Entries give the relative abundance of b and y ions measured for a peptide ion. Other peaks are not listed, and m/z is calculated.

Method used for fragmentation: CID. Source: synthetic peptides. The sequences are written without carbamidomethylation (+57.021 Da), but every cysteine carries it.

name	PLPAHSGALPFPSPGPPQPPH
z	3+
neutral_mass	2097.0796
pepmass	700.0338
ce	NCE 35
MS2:
413.714, int 100 y8^2
627.817, int 100 y12^2
1088.589, int 84 b11
944.479, int 83 y19^2
505.756, int 77 y10^2
844.468, int 66 b9
826.421, int 60 y8
1010.505, int 54 y10
636.840, int 44 b13^2
874.960, int 30 b18^2
544.798, int 28 b11^2
350.182, int 23 y3
336.677, int 20 y6^2
672.346, int 19 y6
471.264, int 15 b10^2
729.368, int 14 y7
731.383, int 14 b8
1272.674, int 14 b13
593.324, int 12 b12^2
913.453, int 12 y9
1254.627, int 12 y12
684.359, int 11 y13^2
422.737, int 9 b9^2
923.486, int 6 b19^2
366.195, int 5 b8^2
457.230, int 5 y9^2
579.291, int 5 y11^2
685.367, int 5 b14^2
713.878, int 5 b15^2
516.293, int 4 b5
748.388, int 4 y15^2
1157.574, int 4 y11
211.144, int 3 b2
575.294, int 3 y5
603.325, int 3 b6
791.904, int 3 y16^2
253.130, int 2 y2
478.241, int 2 y4
860.434, int 2 y17^2
972.012, int 2 b20^2
379.234, int 1 b4
660.346, int 1 b7
941.520, int 1 b10
1001.021, int 1 y20^2

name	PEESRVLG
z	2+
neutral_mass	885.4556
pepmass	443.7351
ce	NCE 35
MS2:
660.367, int 100 y6
406.219, int 82 b7^2
227.103, int 35 b2
789.410, int 34 y7
349.677, int 31 b6^2
531.325, int 24 y5
698.347, int 17 b6
356.145, int 12 b3
300.143, int 9 b5^2
599.278, int 5 b5
189.123, int 4 y2
222.650, int 3 y4^2

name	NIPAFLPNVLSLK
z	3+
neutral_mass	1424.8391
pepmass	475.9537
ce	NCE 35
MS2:
599.863, int 100 y11^2
385.742, int 19 y7^2
228.134, int 11 b2
656.377, int 7 b6
460.313, int 5 y4
442.284, int 4 y8^2
543.293, int 4 b5
770.477, int 4 y7
559.381, int 1 y5
673.424, int 1 y6

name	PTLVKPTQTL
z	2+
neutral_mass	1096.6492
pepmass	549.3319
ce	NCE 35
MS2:
899.556, int 100 y8
786.472, int 70 y7
687.404, int 67 y6
411.260, int 64 b4
483.785, int 60 b9^2
865.514, int 55 b8
559.309, int 43 y5
539.355, int 29 b5
312.192, int 28 b3
199.108, int 27 b2
233.150, int 25 y2
1000.604, int 24 y9
737.456, int 10 b7
433.261, int 8 b8^2
966.562, int 8 b9
393.740, int 6 y7^2
462.256, int 6 y4
450.282, int 4 y8^2
344.205, int 3 y6^2
361.208, int 3 y3
500.806, int 3 y9^2
636.408, int 2 b6
369.231, int 1 b7^2

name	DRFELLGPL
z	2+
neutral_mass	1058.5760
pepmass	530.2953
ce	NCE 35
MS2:
774.414, int 100 b6
286.176, int 57 y3
831.436, int 43 b7
229.155, int 28 y2
661.330, int 25 b5
464.748, int 19 b8^2
399.260, int 18 y4
512.344, int 13 y5
548.246, int 9 b4
788.455, int 3 y7
272.135, int 2 b2
416.222, int 1 b7^2
419.204, int 1 b3

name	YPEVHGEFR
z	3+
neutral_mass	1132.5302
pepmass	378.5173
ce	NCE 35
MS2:
485.741, int 100 y8^2
437.214, int 19 y7^2
372.693, int 10 y6^2
313.650, int 7 b5^2
508.251, int 7 y4
322.187, int 5 y2
323.159, int 5 y5^2
261.123, int 4 b2
390.166, int 2 b3
406.682, int 2 b7^2
744.379, int 2 y6
489.234, int 1 b4
645.310, int 1 y5

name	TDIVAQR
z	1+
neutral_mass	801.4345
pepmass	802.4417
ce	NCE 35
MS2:
586.367, int 100 y5
330.166, int 2 b3
429.234, int 1 b4
473.283, int 1 y4
500.271, int 1 b5

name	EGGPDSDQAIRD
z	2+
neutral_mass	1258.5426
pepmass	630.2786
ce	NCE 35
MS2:
290.146, int 100 y2
508.736, int 46 y9^2
474.267, int 41 y4
403.230, int 36 y3
602.326, int 35 y5
537.247, int 33 y10^2
804.385, int 31 y7
717.353, int 28 y6
970.411, int 26 b10
563.760, int 23 b11^2
543.205, int 10 b6
786.290, int 7 b8
857.327, int 7 b9
341.146, int 6 b4
658.231, int 6 b7
456.173, int 5 b5
565.757, int 5 y11^2
919.412, int 5 y8
1016.464, int 5 y9
460.209, int 3 y8^2
1073.486, int 2 y10
1130.507, int 2 y11
359.180, int 1 y6^2

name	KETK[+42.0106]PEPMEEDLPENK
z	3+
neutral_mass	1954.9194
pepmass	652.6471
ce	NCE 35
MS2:
487.251, int 100 y4
735.345, int 88 b12^2
601.274, int 66 y10^2
529.298, int 45 b4
714.322, int 44 y12^2
755.393, int 36 b6
715.362, int 30 y6
556.768, int 28 b9^2
621.290, int 24 b10^2
844.405, int 24 y7
678.803, int 21 b11^2
973.447, int 18 y8
600.335, int 15 y5
905.414, int 15 b15^2
492.247, int 10 b8^2
983.487, int 10 b8
426.727, int 7 b7^2
1201.541, int 7 y10
848.393, int 6 b14^2
261.156, int 4 y2
378.200, int 4 b6^2
783.871, int 4 b13^2
1112.529, int 4 b9
358.185, int 2 y6^2
359.193, int 2 b3
390.198, int 2 y3
422.706, int 2 y7^2
626.351, int 2 b5
799.374, int 2 y13^2
849.898, int 2 y14^2
244.129, int 1 y4^2
552.747, int 1 y9^2
1104.488, int 1 y9
1469.683, int 1 b12

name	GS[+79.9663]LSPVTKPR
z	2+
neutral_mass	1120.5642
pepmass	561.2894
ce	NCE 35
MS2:
449.279, int 100 y8^2
532.779, int 68 y9^2
697.436, int 66 y6
272.172, int 37 y2
501.314, int 31 y4
392.737, int 28 y7^2
349.221, int 26 y6^2
784.468, int 17 y7
400.267, int 14 y3
425.143, int 9 b4
850.407, int 7 b8
621.264, int 6 b6
474.234, int 5 b9^2
600.383, int 4 y5
522.196, int 2 b5
175.119, int 1 y1
722.312, int 1 b7
947.460, int 1 b9

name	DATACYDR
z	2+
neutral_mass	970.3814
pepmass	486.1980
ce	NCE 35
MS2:
613.240, int 100 y4
684.277, int 67 y5
393.166, int 65 y6^2
785.325, int 51 y6
453.209, int 41 y3
288.119, int 22 b3
175.119, int 19 y1
187.071, int 18 b2
359.156, int 18 b4
797.277, int 17 b7
342.642, int 14 y5^2
428.685, int 13 y7^2
519.187, int 13 b5
290.146, int 10 y2
682.250, int 9 b6
307.124, int 4 y4^2

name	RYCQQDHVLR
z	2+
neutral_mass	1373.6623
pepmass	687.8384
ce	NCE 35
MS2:
524.330, int 100 y4
851.346, int 90 b6
494.706, int 10 b7^2
1200.558, int 9 b9
544.241, int 6 b8^2
600.783, int 5 b9^2
639.357, int 4 y5
1218.568, int 4 y9
609.788, int 2 y9^2
736.320, int 2 b5
988.405, int 2 b7
1087.474, int 2 b8
608.261, int 1 b4
1055.505, int 1 y8

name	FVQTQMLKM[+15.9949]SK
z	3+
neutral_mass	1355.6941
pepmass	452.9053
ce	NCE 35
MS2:
555.786, int 100 y9^2
441.233, int 18 y7^2
247.144, int 14 b2
491.757, int 14 y8^2
605.802, int 9 b10^2
622.359, int 5 y5
375.203, int 4 b3
311.683, int 2 y5^2
476.250, int 2 b4
377.204, int 1 y6^2
735.349, int 1 b6

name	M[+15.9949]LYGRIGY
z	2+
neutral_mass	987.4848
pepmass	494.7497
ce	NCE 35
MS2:
728.373, int 100 y6
565.309, int 69 y5
424.190, int 57 b3
261.127, int 41 b2
750.397, int 20 b6
239.103, int 15 y2
182.081, int 9 y1
404.213, int 9 b7^2
807.418, int 9 b7
841.457, int 9 y7
421.232, int 8 y7^2
319.160, int 6 b5^2
352.187, int 6 y3
364.690, int 5 y6^2
637.313, int 5 b5
481.212, int 3 b4
508.288, int 3 y4
283.158, int 2 y5^2
254.648, int 1 y4^2